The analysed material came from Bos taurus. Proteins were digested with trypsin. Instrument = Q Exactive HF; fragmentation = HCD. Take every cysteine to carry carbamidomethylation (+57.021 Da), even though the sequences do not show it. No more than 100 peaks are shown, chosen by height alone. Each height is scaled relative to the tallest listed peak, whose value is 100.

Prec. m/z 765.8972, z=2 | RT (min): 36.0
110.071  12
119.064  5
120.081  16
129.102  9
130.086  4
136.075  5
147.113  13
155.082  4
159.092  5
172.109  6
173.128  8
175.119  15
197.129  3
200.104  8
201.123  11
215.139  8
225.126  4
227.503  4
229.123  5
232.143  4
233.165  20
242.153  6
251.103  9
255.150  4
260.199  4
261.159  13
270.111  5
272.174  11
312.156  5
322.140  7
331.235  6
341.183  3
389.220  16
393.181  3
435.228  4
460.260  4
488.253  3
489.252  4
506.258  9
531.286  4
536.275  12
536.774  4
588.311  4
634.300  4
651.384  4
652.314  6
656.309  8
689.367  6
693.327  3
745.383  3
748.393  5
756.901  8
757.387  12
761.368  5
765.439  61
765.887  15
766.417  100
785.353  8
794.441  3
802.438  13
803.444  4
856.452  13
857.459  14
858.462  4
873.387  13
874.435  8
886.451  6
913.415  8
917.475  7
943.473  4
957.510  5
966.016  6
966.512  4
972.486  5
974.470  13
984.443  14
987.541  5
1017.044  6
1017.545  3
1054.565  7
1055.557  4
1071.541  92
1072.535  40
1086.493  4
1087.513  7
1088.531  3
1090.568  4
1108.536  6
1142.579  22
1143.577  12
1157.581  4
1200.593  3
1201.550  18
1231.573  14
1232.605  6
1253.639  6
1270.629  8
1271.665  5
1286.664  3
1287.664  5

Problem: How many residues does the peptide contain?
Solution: 14 amino acid residues.

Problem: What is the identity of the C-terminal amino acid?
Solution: R, arginine.

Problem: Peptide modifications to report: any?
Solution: No modification to report.

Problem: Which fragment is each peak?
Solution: 175.119 y1, 232.143 y2, 588.311 y5, 689.367 y6, 802.438 y7, 917.475 y8, 974.470 y9, 1071.541 y10, 536.275 y10++, 1142.579 y11, 1270.629 y12, 261.159 b2, 389.220 b3, 460.260 b4, 943.473 b9, 233.165 a2, 756.901 precursor-H2O++, 757.387 precursor-NH3++, 270.111 int PGD, 120.081 imm. F, 536.774 y10++ M+1, 803.444 y7 M+1, 1072.535 y10 M+1, 1143.577 y11 M+1

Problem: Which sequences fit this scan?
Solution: FLQAPGDLTVQEGR - 0.99

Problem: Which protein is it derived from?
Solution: Palladin, cytoskeletal associated protein (PALLD, A0A3Q1MYK9), residues 1109 to 1122.

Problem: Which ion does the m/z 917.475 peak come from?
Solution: The signal at m/z 917.475 corresponds to y8, namely the last 8 residues (DLTVQEGR), charge 1+.

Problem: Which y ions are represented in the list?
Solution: y1, y2, y5, y6, y7, y8, y9, y10, y11 and y12.

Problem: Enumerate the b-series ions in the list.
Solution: b2, b3, b4 and b9.